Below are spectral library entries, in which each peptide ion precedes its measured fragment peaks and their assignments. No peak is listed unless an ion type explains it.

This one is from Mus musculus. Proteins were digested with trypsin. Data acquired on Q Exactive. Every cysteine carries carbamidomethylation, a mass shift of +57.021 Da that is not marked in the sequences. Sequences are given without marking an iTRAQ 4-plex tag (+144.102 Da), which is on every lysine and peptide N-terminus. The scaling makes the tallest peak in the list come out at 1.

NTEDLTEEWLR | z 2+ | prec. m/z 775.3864
<peaks>
145.108:0.304 intact tag
158.092:0.146 y1-NH3
159.092:0.415 immonium W
175.119:0.903 y1
231.097:0.109 TE internal
231.157:0.166 a1
259.093:0.060 EE internal
259.152:0.515 b1
271.176:0.203 y2-NH3
288.203:0.128 y2
316.129:0.075 EW internal
332.205:0.087 a2
346.124:0.076 TED internal
360.140:0.152 TEE internal
360.199:0.130 b2
457.256:0.194 y3-NH3
459.207:0.054 TEDL internal
461.248:0.092 a3
474.282:0.543 y3
489.243:0.216 b3
546.220:0.063 TEEW internal
585.314:0.053 y4-H2O
586.256:0.057 b4-H2O
587.243:0.117 b4-NH3
603.324:0.445 y4
604.270:0.880 b4
717.355:0.222 b5
732.367:0.151 y5
766.377:0.063 parent-H2O++
766.880:0.066 parent-H2O++ 13C
800.393:0.133 b6-H2O
818.403:0.082 b6
833.416:0.306 y6
928.489:0.060 y7-H2O
929.427:0.082 b7-H2O
946.499:1.000 y7
1058.479:0.064 b8-H2O
1061.526:0.490 y8
1076.486:0.177 b8
1172.558:0.077 y9-H2O
1190.569:0.239 y9
1273.605:0.056 y10-H2O
1291.616:0.423 y10
</peaks>
Chance of being right: 99%

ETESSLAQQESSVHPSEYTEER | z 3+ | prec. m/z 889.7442
<peaks>
101.071:0.079 immonium Q
110.071:0.503 immonium H
145.109:0.307 intact tag
158.092:0.053 y1-NH3
175.119:0.293 y1
185.092:0.047 PS internal
200.103:0.066 AQ internal
231.097:0.043 TE internal
235.119:0.098 HP internal
240.098:0.087 QE-H2O internal
246.156:0.115 a1
258.108:0.061 QE internal
274.152:0.164 b1
296.123:0.058 PSE-H2O internal
304.161:0.256 y2
314.134:0.085 PSE internal
375.199:0.088 b2
476.247:0.042 a3
477.198:0.050 PSEY internal
504.241:0.214 b3
534.252:0.050 y4
565.249:0.052 y9-H2O++
573.265:0.090 b4-H2O
591.274:0.165 b4
650.313:0.050 a5
660.295:0.404 b5-H2O
678.306:0.309 b5
697.314:0.187 y5
763.395:0.066 a6
773.380:0.382 b6-H2O
791.390:0.273 b6
826.356:0.063 y6
862.427:0.293 b7
895.383:0.041 y7-H2O
913.389:0.136 y7
990.486:0.128 b8
992.430:0.090 y8-H2O
993.416:0.069 y8-NH3
1010.442:1.000 y8
1118.547:0.044 b9
1147.503:0.211 y9
1247.577:0.060 b10
1333.600:0.044 y11
1420.621:0.075 y12
</peaks>
Chance of being right: 99%

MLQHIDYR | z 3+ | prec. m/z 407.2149
<peaks>
101.071:0.032 immonium Q
110.071:0.938 immonium H
112.087:0.025 immonium R-NH3
136.076:0.183 immonium Y
145.108:0.228 intact tag
158.092:0.093 y1-NH3
175.119:0.266 y1
223.155:0.068 HI-CO internal
248.155:0.065 a1
251.150:0.033 HI internal
276.150:0.204 b1
321.155:0.122 y2-NH3
338.182:1.000 y2
361.236:0.041 a2
366.177:0.026 HID internal
389.234:0.157 b2
436.182:0.033 y3-NH3
453.209:0.153 y3
489.298:0.083 a3
517.293:0.229 b3
566.294:0.084 y4
703.352:0.033 y5
</peaks>
Chance of being right: 99%